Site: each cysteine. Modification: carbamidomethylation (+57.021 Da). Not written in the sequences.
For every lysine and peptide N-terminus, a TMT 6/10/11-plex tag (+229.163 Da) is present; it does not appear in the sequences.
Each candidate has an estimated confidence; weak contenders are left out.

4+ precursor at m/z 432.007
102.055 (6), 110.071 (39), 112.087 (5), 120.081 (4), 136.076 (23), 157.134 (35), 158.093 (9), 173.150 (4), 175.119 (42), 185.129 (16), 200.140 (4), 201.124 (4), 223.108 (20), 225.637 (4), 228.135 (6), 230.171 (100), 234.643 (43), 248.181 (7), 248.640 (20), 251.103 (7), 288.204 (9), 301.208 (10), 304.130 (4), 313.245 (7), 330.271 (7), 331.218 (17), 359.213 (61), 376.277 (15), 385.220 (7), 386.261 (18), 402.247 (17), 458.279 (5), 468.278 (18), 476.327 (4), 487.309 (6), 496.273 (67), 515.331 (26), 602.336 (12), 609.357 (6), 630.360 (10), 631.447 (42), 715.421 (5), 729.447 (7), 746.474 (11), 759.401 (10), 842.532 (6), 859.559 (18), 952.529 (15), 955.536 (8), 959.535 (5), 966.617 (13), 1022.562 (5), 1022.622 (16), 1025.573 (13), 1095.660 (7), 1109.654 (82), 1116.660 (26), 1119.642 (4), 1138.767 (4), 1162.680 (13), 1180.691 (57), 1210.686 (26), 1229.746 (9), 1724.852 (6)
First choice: EHLKEDLNLR
Certainty: firm, 99%
Chemical formula: C70[13C]8H131N19[15N]2O22; Calculated mass: 1723.9987 Da; Matched intensity: 50%; Bonds covered: 9 of 9; Source protein: Glutaredoxin-3 (GLRX3, O76003); Residues: 127-136; Organism: Homo sapiens; Observed mass: 1723.999 Da; Termini: one end was not made by the enzyme; Order not shown by the fragments: none
Matched peaks:
m/z 102.055: immonium E
m/z 110.071: immonium H
m/z 112.087: immonium R-NH3
m/z 158.093: y(1)-NH3
m/z 175.119: y(1)
m/z 230.171: cleaved tag
m/z 248.640: b(2)++
m/z 288.204: y(2)
m/z 331.218: a(1)
m/z 359.213: b(1)
m/z 385.220: y(3)-NH3
m/z 402.247: y(3)
m/z 468.278: a(2)
m/z 496.273: b(2)
m/z 515.331: y(4)
m/z 602.336: internal-KED
m/z 609.357: b(3)
m/z 630.360: y(5)
m/z 715.421: internal-LKED
m/z 759.401: y(6)
m/z 966.617: b(4)
m/z 1095.660: b(5)
m/z 1116.660: y(7)
m/z 1210.686: b(6)
m/z 1229.746: y(8)

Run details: The specimen is from Homo sapiens. Sample details: strain: iPSC line with NKX2-1 GFP and SFTPC tdTomato reporters; material: iPSC-derived alveolar epithelial type 2 cells; genotype: doxycycline-inducible KRAS G12D in AAVS1; extract: whole proteome; tmt mix: doxycycline vs vehicle. Proteolytic enzyme: trypsin. For these measurements the instrument was Q Exactive HF-X. The software merged each recognised isotope cluster into one peak at charge 1.